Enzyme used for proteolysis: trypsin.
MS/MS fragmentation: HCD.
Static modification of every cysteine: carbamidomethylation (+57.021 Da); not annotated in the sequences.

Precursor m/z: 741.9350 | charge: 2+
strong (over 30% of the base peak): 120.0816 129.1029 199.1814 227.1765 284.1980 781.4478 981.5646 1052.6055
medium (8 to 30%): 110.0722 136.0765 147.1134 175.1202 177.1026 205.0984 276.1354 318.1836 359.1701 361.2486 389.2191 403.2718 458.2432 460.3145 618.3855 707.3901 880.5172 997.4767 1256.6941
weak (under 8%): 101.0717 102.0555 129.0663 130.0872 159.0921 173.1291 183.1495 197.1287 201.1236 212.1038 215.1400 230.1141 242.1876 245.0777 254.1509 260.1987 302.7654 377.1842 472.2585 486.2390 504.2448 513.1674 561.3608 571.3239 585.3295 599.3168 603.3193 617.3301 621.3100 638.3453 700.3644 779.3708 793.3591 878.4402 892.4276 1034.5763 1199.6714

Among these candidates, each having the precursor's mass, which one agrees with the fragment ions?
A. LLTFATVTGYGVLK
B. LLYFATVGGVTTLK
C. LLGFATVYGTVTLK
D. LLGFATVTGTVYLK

Final answer: C, LLGFATVYGTVTLK. For the b and y ions, the match counts are 4 for A, 7 for B, 14 for C and 10 for D.

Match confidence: 99%
Ion assignments: imm. F (120.0816); y1-18 (129.1029); y1-17 (130.0872); imm. Y (136.0765); y1 (147.1134); internal TV-28 (173.1291); internal GF-28 (177.1026); internal TL-18 (197.1287); a2 (199.1814); internal TV (201.1236); internal GF (205.0984); internal TL (215.1400); b2 (227.1765); y2-18 (242.1876); y2 (260.1987); internal GFA (276.1354); b3 (284.1980); internal LGF (318.1836); y3 (361.2486); internal GFAT (377.1842); internal LGFA (389.2191); y4 (460.3145); y5 (561.3608); y6 (618.3855); y7 (781.4478); y8 (880.5172); y9 (981.5646); y10 (1052.6055); y11 (1199.6714); y12 (1256.6941)